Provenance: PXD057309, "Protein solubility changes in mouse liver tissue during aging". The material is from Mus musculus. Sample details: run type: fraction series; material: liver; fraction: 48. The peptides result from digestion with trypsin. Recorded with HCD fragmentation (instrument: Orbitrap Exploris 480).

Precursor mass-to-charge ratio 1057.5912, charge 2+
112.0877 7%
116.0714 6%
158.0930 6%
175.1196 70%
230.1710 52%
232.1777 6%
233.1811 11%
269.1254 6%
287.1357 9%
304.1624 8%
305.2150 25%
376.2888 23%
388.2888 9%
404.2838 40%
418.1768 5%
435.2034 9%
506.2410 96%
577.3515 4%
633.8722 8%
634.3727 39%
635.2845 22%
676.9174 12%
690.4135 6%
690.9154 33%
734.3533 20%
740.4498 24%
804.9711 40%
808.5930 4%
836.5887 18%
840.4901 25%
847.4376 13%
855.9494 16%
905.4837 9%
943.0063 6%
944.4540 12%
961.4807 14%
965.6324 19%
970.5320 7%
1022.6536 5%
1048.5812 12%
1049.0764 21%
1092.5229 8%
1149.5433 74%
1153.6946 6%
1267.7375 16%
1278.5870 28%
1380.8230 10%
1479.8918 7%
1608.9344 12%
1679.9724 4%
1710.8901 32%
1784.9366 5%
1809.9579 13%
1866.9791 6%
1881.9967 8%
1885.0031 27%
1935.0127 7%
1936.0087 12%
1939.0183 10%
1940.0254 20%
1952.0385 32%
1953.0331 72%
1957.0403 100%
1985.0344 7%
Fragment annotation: 175.1196 y1, 304.1624 y2, 435.2034 y3, 506.2410 y4, 635.2845 y5, 734.3533 y6, 847.4376 y7, 961.4807 y8, 1092.5229 y9, 1149.5433 y10, 1278.5870 y11, 1710.8901 y12, 855.9494 y12^2, 404.2838 b1, 836.5887 b2, 965.6324 b3, 1022.6536 b4, 1153.6946 b5, 1267.7375 b6, 634.3727 b6^2, 1380.8230 b7, 690.9154 b7^2, 1479.8918 b8, 740.4498 b8^2, 1608.9344 b9, 804.9711 b9^2, 1679.9724 b10, 840.4901 b10^2, 970.5320 b12^2, 158.0930 y1-NH3, 287.1357 y2-NH3, 418.1768 y3-NH3, 944.4540 y8-NH3, 376.2888 a1, 808.5930 a2, 1048.5812 precursor-H2O^2, 1049.0764 precursor-NH3^2, 112.0877 Imm-R-NH3, 305.2150 cleaved tag
Candidate sequences: {"[+304.2071]-VK[+304.2071]EGMNIVEAMER": "secure"}
Mods: a TMTpro tag on the N-terminus and a TMTpro tag on K2; Calculated monoisotopic mass: 2113.1521 Da; Precursor mass error: +7.5 ppm; Intensity explained: 65%; Bonds covered: 12 of 12; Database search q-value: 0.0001; From protein: Peptidyl-prolyl cis-trans isomerase A (Ppia, P17742); Species: Mus musculus; Observed mass: 2113.168 Da